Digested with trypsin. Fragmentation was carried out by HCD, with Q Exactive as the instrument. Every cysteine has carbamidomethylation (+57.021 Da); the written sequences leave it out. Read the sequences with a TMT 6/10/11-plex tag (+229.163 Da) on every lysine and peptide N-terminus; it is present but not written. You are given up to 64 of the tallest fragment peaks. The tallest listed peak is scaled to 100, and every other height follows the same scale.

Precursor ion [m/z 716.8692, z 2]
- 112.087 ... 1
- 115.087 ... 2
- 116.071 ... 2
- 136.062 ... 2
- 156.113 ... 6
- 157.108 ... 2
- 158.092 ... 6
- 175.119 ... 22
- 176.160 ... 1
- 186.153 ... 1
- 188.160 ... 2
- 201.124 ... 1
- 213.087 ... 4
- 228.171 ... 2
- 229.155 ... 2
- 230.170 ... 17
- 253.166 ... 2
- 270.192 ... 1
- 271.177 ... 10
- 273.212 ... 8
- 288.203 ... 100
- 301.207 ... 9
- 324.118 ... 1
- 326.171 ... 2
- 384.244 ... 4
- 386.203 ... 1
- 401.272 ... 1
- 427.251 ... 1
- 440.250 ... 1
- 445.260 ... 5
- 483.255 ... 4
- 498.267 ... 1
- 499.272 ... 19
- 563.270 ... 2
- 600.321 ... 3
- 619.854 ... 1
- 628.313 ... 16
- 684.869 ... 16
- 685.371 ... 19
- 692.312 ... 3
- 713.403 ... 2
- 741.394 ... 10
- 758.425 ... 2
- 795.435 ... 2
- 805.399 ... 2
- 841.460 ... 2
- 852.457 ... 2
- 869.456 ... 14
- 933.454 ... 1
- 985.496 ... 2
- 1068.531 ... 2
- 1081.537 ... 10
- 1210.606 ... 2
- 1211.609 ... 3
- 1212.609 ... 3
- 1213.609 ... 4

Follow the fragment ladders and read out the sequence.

Since the precursor at m/z 716.8692 has charge 2+, its neutral mass is 1431.724 Da.

y-ion series, C-terminus onward, starting at 19.018 (water plus a proton):
y1 175.119: +156.101 = R
y2 288.203: +113.084 = L/I
y? 985.496: +697.293 = an unread stretch
Beyond the last y ion, up to the whole peptide (MH+): 447.24 = a gap that may be A + M(+15.99), or M + S, after taking off the terminal +229.16 (this step gives no order)

Series: b; read from: N-terminus; start: a proton (1.007):
b1 301.207: +300.200 = A with the terminal +229.16
b3 563.270: +262.063 = a gap that may be D + M(+15.99), or M + M (this step gives no order)
b4 692.312: +129.042 = E
b5 805.399: +113.087 = L/I
b6 933.454: +128.055 = Q

Between the cleavages of b 301.207 and y 985.496, by the precursor mass: 147.04 = M(+15.99)
Between the cleavages of b 563.270 and y 985.496, by the precursor mass: 115.03 = D
Between the cleavages of b 933.454 and y 288.203, by the precursor mass: 212.08 = a gap that may be D + P (this step gives no order)

Together the steps give AM[Oxidation]DELQ<gap 212.08>LR, with each open stretch written as its mass. L = Leu or Ile.

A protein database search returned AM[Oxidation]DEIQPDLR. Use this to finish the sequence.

PD weighs 212.080, for the gap of 212.08.
Calculated mass 1431.723 Da; observed 1431.724 Da.

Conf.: near certain
Matched peaks:
mz,ion
112.087,imm. R-NH3
157.108,y1-H2O
158.092,y1-NH3
175.119,y1
213.087,int(PD)
230.170,tag ion
270.192,y2-H2O
271.177,y2-NH3
273.212,a1
288.203,y2
301.207,b1
326.171,int(PDL)
384.244,b2-CH4SO
386.203,y3-NH3
483.255,y4-NH3
499.272,b3-CH4SO
563.270,b3
628.313,b4-CH4SO
684.869,precursor-CH4SO++
685.371,precursor-CH4SO++ isotope
692.312,b4
741.394,b5-CH4SO
805.399,b5
852.457,y7-H2O
869.456,b6-CH4SO
933.454,b6
985.496,y8
1068.531,y9-CH4SO
1081.537,b8-CH4SO